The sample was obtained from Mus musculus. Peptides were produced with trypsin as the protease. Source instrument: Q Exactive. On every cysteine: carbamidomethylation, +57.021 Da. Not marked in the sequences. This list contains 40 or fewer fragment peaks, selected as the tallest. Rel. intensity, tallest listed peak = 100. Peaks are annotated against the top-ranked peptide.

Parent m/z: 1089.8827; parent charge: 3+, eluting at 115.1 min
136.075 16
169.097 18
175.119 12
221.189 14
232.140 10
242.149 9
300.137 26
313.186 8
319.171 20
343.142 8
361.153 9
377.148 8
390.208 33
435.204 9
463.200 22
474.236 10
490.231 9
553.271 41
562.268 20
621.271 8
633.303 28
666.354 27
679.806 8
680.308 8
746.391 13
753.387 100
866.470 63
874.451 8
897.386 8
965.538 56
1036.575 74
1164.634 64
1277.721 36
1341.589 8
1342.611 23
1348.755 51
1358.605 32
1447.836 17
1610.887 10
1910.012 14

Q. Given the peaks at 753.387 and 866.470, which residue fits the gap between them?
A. The match is leucine or isoleucine (L/I): gap 113.083, residue mass 113.084.

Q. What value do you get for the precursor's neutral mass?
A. 3266.626 Da; that is (m/z − 1.00728) times 3.

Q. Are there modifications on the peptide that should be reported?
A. Yes. To report: oxidation on M5.

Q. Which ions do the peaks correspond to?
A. 175.12: y1 | 232.14: y2 | 319.17: y3 | 390.21: y4 | 553.27: y5 | 666.35: y6 | 753.39: y7 | 866.47: y8 | 965.54: y9 | 1036.58: y10 | 1164.63: y11 | 1277.72: y12 | 1348.76: y13 | 1610.89: y15 | 1910.01: y18 | 361.15: b3 | 474.24: b4 | 621.27: b5 | 897.39: b7 | 1358.61: b11 | 343.14: b3-H2O | 1341.59: b11-NH3 | 169.10: internal PA | 242.15: internal QI | 300.14: internal PAM | 313.19: internal AIQ | 463.20: internal PAMY | 490.23: internal TQIM(+15.99) | 562.27: internal PAMYV | 633.30: internal PAMYVA | 136.08: immonium Y

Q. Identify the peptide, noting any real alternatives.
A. MTQIM(+15.99)FETFNVPAMYVAIQAVLSLYASGR (prob. 0.95)

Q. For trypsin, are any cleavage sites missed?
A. There are none.